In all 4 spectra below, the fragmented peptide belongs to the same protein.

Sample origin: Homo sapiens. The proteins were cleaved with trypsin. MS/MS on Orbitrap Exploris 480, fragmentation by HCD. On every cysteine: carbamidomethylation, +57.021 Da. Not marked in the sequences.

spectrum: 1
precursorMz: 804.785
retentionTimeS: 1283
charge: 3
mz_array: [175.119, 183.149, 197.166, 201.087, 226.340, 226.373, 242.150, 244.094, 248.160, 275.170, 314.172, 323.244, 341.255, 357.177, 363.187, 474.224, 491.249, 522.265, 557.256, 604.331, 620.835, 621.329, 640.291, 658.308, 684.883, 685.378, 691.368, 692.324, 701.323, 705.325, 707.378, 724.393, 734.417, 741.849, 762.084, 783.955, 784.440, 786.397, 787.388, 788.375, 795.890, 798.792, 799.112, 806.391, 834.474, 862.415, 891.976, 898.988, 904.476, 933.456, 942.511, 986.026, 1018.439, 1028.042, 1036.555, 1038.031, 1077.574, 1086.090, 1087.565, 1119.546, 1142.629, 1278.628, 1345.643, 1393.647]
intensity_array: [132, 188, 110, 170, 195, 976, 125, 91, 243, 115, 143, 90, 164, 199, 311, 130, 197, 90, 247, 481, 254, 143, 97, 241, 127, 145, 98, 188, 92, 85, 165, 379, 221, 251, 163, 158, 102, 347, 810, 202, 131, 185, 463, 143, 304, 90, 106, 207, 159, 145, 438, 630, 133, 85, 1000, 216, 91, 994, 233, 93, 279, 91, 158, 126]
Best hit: KIVTSSETVVKPMTRPQAVNAR - near certain
Annotated peaks:
175.119 → y1
620.835 → y11++
684.883 → y12++
734.417 → y13++
783.955 → y14++
834.474 → y15++
898.988 → y16++
942.511 → y17++
986.026 → y18++
1036.555 → y19++
691.368 → y19+++
1086.090 → y20++
724.393 → y20+++
1142.629 → y21++
762.084 → y21+++
341.255 → b3
1028.042 → y19-NH3++
1077.574 → y20-NH3++
323.244 → b3-H2O
799.112 → parent-NH3+++
685.378 → y12++ iso1

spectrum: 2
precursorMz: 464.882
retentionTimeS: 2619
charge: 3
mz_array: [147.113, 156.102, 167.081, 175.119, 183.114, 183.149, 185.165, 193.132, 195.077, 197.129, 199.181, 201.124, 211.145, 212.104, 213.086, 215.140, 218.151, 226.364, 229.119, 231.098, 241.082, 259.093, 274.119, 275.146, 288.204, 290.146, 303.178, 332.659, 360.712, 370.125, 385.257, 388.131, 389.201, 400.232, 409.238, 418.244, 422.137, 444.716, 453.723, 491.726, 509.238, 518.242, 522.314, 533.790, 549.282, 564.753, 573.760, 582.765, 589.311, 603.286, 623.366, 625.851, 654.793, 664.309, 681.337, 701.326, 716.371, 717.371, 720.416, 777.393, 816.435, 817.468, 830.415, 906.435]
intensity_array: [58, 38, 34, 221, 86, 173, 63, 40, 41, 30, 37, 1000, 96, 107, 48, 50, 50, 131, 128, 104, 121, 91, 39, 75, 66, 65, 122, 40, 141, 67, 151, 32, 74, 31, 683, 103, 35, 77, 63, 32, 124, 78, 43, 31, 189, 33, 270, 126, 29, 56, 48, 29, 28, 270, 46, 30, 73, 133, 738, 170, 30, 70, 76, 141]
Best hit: DLEEELDMKDR - near certain
Annotated peaks:
175.119 → y1
290.146 → y2
418.244 → y3
549.282 → y4
275.146 → y4++
664.309 → y5
332.659 → y5++
777.393 → y6
389.201 → y6++
906.435 → y7
453.723 → y7++
518.242 → y8++
582.765 → y9++
229.119 → b2
400.232 → y3-H2O
444.716 → y7-H2O++
509.238 → y8-H2O++
573.760 → y9-H2O++
201.124 → a2
231.098 → internal EE-CO
241.082 → internal EE-H2O
259.093 → internal EE

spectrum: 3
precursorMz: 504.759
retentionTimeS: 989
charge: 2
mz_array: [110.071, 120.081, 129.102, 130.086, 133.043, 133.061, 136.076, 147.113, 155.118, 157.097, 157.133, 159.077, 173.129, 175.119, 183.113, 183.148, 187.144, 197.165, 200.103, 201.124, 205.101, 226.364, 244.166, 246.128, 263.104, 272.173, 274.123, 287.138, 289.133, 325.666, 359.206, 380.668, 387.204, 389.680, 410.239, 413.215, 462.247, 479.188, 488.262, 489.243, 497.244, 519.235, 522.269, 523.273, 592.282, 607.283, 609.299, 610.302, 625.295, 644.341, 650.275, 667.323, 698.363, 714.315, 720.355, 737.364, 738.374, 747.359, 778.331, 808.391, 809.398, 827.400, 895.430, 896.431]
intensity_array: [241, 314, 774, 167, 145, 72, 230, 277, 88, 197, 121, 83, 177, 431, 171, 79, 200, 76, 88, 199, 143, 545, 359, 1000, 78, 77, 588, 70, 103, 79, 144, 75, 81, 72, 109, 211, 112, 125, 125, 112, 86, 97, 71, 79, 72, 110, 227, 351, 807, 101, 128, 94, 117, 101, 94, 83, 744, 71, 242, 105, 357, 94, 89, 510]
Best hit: ISAQSYPSR - near certain
Annotated peaks:
175.119 → y1
359.206 → y3
522.269 → y4
609.299 → y5
737.364 → y6
808.391 → y7
895.430 → y8
201.124 → b2
747.359 → b7
592.282 → y5-NH3
183.113 → b2-H2O
173.129 → a2
244.166 → a3
136.076 → Imm-Y

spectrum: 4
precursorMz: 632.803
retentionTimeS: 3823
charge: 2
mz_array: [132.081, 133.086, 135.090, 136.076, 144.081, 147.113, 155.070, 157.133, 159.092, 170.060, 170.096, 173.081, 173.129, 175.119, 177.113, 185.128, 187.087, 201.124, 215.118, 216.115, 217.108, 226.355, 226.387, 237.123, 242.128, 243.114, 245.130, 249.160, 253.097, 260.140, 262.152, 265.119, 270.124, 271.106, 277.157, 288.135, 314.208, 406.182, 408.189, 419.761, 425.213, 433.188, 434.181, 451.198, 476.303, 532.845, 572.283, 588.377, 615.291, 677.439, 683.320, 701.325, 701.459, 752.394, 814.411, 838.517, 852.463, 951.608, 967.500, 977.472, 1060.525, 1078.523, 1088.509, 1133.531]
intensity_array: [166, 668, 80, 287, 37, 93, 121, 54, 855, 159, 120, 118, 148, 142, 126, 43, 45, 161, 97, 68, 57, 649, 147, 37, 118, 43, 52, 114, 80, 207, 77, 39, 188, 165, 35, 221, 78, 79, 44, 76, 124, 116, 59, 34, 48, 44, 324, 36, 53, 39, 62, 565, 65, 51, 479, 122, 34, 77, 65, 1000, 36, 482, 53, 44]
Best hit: WTYIEFYSR - near certain
Annotated peaks:
175.119 → y1
262.152 → y2
425.213 → y3
572.283 → y4
701.325 → y5
814.411 → y6
977.472 → y7
1078.523 → y8
288.135 → b2
451.198 → b3
408.189 → y3-NH3
683.320 → y5-H2O
270.124 → b2-H2O
433.188 → b3-H2O
260.140 → a2
237.123 → internal TY-CO
249.160 → internal YI-CO
265.119 → internal TY
277.157 → internal YI
136.076 → Imm-Y
159.092 → Imm-W

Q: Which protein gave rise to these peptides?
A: Unconventional myosin-Vc (MYO5C, Q9NQX4).